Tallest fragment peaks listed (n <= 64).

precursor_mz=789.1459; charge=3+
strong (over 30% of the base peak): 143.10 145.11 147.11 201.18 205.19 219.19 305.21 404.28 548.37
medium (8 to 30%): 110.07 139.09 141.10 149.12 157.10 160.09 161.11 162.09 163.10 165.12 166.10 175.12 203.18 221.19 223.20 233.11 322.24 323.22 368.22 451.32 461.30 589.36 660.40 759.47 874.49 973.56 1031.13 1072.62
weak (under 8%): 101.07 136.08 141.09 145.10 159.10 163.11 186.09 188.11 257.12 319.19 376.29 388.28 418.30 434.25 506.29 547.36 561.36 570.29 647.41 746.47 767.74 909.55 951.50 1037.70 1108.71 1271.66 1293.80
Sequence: [iTRAQ8plex]-VGQAVDVVGQAGK[iTRAQ8plex]PK[iTRAQ8plex], high
PTMs: an iTRAQ 8-plex tag on the N-terminus, an iTRAQ 8-plex tag on K13 and an iTRAQ 8-plex tag on K15; Chemical formula: C84[13C]21H181N28[15N]3O29; Mass error: -4.2 ppm; Bond coverage: 12 of 14; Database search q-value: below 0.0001; Measured neutral mass: 2364.416 Da
Labelled peaks:
imm Q: 101.07
int GQA: 257.12
tag ion: 305.21
a1: 376.29
b1: 404.28
y1: 451.32
b2: 461.30
y2: 548.37
a3: 561.36
b3: 589.36
y7++: 647.41
b4: 660.40
y9++: 746.47
b5: 759.47
b6: 874.49
b13++: 909.55
b7: 973.56
y4: 1037.70
b8: 1072.62
y5: 1108.71
y7: 1293.80

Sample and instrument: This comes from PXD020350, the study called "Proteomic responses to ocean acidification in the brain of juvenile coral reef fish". organism=Acanthochromis polyacanthus. Sample conditions: material: whole brain; time: juvenile, 5 weeks old; extract: protein, tryptic peptides, SCX fractionated; mixed channels: control and elevated CO2 (short-term, long-term, inter-generational) for sensitive and tolerant parental phenotypes. The proteins underwent trypsin digestion. The measurements were made on Q Exactive HF.